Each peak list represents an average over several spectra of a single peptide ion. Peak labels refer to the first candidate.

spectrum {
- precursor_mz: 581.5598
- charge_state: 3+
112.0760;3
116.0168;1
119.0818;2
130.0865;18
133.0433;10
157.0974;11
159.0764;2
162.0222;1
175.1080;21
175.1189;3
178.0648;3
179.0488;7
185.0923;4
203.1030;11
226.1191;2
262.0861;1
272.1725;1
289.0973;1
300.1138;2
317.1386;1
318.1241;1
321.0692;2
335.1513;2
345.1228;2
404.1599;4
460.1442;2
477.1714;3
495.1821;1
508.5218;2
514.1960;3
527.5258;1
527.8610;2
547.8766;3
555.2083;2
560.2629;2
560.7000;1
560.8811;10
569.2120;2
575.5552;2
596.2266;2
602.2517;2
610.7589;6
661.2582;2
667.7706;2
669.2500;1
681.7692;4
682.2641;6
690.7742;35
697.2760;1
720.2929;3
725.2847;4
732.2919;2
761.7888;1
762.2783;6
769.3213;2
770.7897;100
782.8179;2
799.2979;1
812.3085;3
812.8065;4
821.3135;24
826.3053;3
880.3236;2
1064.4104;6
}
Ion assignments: [(179.0488, "y1"), (404.1599, "y3"), (560.2629, "y4"), (720.2929, "y5"), (880.3236, "y6"), (1064.4104, "y8"), (610.7589, "y9^2"), (690.7742, "y10^2"), (770.7897, "y11^2"), (514.1960, "y11^3"), (821.3135, "y12^2"), (547.8766, "y12^3"), (203.1030, "b2"), (782.8179, "b12^2"), (289.0973, "y2-H2O"), (602.2517, "y9-NH3^2"), (681.7692, "y10-H2O^2"), (682.2641, "y10-NH3^2"), (761.7888, "y11-H2O^2"), (762.2783, "y11-NH3^2"), (812.3085, "y12-H2O^2"), (812.8065, "y12-NH3^2"), (185.0923, "b2-H2O"), (345.1228, "b3-H2O"), (661.2582, "b5-H2O"), (175.1080, "a2"), (575.5552, "parent-H2O^3"), (226.1191, "internal-PQ"), (262.0861, "internal-TC[Carbamidomethyl]"), (317.1386, "internal-C[Carbamidomethyl]R"), (321.0692, "internal-C[Carbamidomethyl]C[Carbamidomethyl]"), (477.1714, "internal-C[Carbamidomethyl]C[Carbamidomethyl]R"), (133.0433, "C(cam) immonium")]
Peptide call: TTC[Carbamidomethyl]C[Carbamidomethyl]RPSC[Carbamidomethyl]C[Carbamidomethyl]RPQC[Carbamidomethyl]
How sure: firm, 99%
Modifications: carbamidomethylation on C3, carbamidomethylation on C4, carbamidomethylation on C8, carbamidomethylation on C9 and carbamidomethylation on C13
Theoretical neutral mass: 1741.6575 Da
Matched intensity: 76%
Protein match: Keratin-associated protein 4-4 (KRTAP4-4, Q9BYR3)
Location: 98-110
Stretches of unproven order: P6-S7, P11-Q12

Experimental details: The specimen is from Homo sapiens. Dissociation method: HCD.